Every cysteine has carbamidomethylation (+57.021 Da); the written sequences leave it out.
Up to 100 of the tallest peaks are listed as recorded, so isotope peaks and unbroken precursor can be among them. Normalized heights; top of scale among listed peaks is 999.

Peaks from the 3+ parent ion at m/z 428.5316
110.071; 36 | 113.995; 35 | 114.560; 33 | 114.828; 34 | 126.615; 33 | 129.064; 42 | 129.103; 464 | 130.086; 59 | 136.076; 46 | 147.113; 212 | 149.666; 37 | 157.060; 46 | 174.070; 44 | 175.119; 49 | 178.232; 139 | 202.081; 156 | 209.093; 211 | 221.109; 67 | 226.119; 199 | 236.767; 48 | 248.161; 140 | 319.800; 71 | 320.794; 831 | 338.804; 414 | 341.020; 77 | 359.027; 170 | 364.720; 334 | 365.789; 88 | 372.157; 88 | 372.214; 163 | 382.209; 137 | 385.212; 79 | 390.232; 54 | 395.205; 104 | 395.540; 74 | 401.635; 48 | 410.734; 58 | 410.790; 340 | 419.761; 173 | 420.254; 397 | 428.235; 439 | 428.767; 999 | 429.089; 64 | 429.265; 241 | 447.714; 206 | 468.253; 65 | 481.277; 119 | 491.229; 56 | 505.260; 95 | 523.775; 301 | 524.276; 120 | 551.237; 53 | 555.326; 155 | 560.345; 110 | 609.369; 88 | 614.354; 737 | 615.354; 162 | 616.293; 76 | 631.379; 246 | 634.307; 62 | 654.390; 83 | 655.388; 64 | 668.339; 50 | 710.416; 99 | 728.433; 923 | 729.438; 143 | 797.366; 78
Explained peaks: 147.113 y1 +K, 390.232 y3 +KD, 505.260 y4 +D, 634.307 y5 +E, 797.366 y6 +Y, 447.714 y7^2 +P, 491.229 y8^2 +S, 129.103 y1-H2O, 130.086 y1-NH3, 616.293 y5-H2O, 136.076 Imm-Y
Matches:
1) QSSSPYEDKDK (confidence 0.90)
Calculated mass: 1282.5677 Da
Mass error: +4.1 ppm
Bond coverage: 7 of 10
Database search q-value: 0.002
Source protein: Serine/arginine repetitive matrix protein 2 (Srrm2, Q8BTI8)
Location: 330-340

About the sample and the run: Biological source: Mus musculus. The sample: strain: MIN6; material: small extracellular vesicles from beta cells. Cleaved with trypsin. Recorded with HCD fragmentation (instrument: Orbitrap Fusion Lumos).